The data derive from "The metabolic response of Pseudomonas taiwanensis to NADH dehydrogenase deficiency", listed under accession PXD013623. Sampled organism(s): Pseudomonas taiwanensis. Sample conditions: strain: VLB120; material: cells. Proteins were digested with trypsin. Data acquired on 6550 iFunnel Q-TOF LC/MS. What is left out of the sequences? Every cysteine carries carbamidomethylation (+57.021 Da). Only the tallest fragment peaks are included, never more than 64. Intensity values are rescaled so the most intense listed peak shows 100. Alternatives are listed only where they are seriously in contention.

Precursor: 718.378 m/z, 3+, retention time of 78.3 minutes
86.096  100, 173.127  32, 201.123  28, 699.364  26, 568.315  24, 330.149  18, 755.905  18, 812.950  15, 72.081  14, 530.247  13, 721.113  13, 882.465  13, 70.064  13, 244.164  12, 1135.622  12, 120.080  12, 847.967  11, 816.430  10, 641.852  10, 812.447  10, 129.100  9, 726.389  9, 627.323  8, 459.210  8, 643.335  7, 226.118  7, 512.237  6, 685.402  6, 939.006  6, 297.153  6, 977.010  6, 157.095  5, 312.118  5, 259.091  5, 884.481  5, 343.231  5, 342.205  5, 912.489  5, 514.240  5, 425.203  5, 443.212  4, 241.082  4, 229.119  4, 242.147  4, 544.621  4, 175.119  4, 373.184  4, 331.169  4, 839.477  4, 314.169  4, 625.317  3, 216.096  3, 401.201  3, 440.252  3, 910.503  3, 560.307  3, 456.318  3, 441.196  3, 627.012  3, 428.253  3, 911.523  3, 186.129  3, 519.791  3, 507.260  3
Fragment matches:
y1: 175.119
y4: 514.240
y5: 627.323
y5++: 314.169
y6: 726.389
y7: 839.477
y8: 910.503
y10++: 519.791
y11: 1135.622
y11++: 568.315
y12++: 641.852
y13++: 699.364
y14++: 755.905
y15++: 812.447
y16++: 847.967
y17++: 912.489
y18++: 977.010
b2: 201.123
b4: 459.210
b5: 530.247
b6: 643.335
b4-H2O: 441.196
b5-H2O: 512.237
b6-H2O: 625.317
a2: 173.127
PGA internal: 226.118
LD internal: 229.119
EE-H2O internal: 241.082
EE internal: 259.091
LLD internal: 342.205
LEEA internal: 443.212
Imm-P: 70.064
Imm-V: 72.081
Imm-L/I: 86.096
Imm-F: 120.080
y15++ iso1: 812.950
Rank 1: SLEEALLDFPGAAIVISHDR
Reliability: 0.99
Mods: none
Formula: C96H153N25O31
Calculated monoisotopic mass: 2152.1164 Da
Bonds covered: 15 of 19
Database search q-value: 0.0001
Protein's organism: Pseudomonas taiwanensis
Neutral mass: 2152.112 Da
Order taken from the database: S1-L2, G11-A12, S17-D19